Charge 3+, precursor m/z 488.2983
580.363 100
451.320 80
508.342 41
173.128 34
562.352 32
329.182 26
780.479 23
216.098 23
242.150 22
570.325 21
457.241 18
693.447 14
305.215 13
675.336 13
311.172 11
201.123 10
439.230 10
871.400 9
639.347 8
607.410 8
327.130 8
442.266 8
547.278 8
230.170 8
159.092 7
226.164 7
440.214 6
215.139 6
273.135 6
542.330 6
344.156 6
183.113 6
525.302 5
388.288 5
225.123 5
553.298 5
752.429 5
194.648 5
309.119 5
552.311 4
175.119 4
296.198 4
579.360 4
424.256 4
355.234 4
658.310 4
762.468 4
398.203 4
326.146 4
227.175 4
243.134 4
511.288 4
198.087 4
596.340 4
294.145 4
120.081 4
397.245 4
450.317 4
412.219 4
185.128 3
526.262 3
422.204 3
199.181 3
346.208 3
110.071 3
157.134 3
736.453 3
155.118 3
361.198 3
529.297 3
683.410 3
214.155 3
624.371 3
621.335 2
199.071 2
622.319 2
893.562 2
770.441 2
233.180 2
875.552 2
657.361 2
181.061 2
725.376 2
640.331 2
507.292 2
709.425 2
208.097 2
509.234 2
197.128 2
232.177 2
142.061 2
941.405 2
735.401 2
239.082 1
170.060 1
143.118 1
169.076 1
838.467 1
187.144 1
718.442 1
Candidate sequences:
- LQSQLLSIEK(tmtpro)	0.75
- LQSQLLSLEK(tmtpro)	0.25
I/L variants: identical fragment masses.
Observed mass: 1461.873 Da
Fragment assignments for the first candidate: 451.320 = y1 | 226.164 = y1^2 | 580.363 = y2 | 693.447 = y3 | 780.479 = y4 | 893.562 = y5 | 242.150 = b2 | 329.182 = b3 | 457.241 = b4 | 570.325 = b5 | 683.410 = b6 | 770.441 = b7 | 562.352 = y2-H2O | 762.468 = y4-H2O | 875.552 = y5-H2O | 225.123 = b2-NH3 | 311.172 = b3-H2O | 439.230 = b4-H2O | 440.214 = b4-NH3 | 552.311 = b5-H2O | 553.298 = b5-NH3 | 752.429 = b7-H2O | 214.155 = a2 | 542.330 = a5 | 173.128 = internal-LS-CO | 183.113 = internal-LS-H2O | 198.087 = internal-QS-H2O | 199.181 = internal-LL-CO | 201.123 = internal-LS | 215.139 = internal-IE-CO | 216.098 = internal-QS | 227.175 = internal-LL | 243.134 = internal-IE | 326.146 = internal-QSQ-H2O | 344.156 = internal-QSQ | 355.234 = internal-QLL | 442.266 = internal-SQLL | 305.215 = whole tag

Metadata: The analysed material came from Rattus norvegicus. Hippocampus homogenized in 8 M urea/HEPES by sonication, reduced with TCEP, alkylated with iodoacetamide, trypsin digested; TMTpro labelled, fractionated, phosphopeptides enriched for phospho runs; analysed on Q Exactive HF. Sample conditions: material: hippocampus; time: young adult (8 weeks old at start); tmt mix: ethanol gavage and water gavage rats; fraction: 3. The digestion used trypsin. The mass spectrometer was Q Exactive HF.